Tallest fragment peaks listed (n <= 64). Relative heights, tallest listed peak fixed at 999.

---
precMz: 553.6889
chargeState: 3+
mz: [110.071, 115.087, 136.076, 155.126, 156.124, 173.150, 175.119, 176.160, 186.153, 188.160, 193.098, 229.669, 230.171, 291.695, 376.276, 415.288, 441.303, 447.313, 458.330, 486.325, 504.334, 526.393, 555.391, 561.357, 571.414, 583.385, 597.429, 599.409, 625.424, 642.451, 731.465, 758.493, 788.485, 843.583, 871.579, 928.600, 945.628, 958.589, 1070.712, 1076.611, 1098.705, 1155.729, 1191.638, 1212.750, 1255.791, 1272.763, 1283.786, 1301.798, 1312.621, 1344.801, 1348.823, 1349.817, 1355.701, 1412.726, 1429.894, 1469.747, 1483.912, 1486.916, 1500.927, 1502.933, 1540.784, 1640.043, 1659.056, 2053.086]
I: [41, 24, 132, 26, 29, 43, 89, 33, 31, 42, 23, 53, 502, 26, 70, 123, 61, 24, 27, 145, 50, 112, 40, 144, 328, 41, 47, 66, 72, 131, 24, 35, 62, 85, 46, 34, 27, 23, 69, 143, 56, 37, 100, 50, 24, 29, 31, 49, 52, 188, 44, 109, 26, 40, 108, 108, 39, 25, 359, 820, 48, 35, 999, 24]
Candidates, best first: {"(tmt)-GGK(tmt)GLGK(ac)GGAK(tmt)": "tentative, 40%", "something else": "tentative, 60%"}
Measured neutral mass: 1658.045 Da
Assigned peaks: {"intact tag": 230.171, "y1": 376.276, "y2": 447.313, "y3-H2O": 486.325, "y3": 504.334, "y4": 561.357, "y5": 731.465, "b4": 758.493, "y6": 788.485, "a5": 843.583, "b5": 871.579, "b6": 928.600, "y8": 958.589, "a7": 1070.712, "b7": 1098.705, "b8": 1155.729, "b9": 1212.750, "a10": 1255.791, "b10": 1283.786, "prec": 1659.056}

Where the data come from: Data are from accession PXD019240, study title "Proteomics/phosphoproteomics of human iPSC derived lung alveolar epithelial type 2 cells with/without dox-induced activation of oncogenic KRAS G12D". The biological material was derived from Homo sapiens. Recorded for this sample: strain: iPSC line with NKX2-1 GFP and SFTPC tdTomato reporters; material: iPSC-derived alveolar epithelial type 2 cells; genotype: doxycycline-inducible KRAS G12D in AAVS1; extract: whole proteome; tmt mix: doxycycline vs vehicle. The protease here was trypsin. The instrument was Q Exactive HF-X. Fragment peaks have been charge-reduced to 1+ wherever their charge could be determined.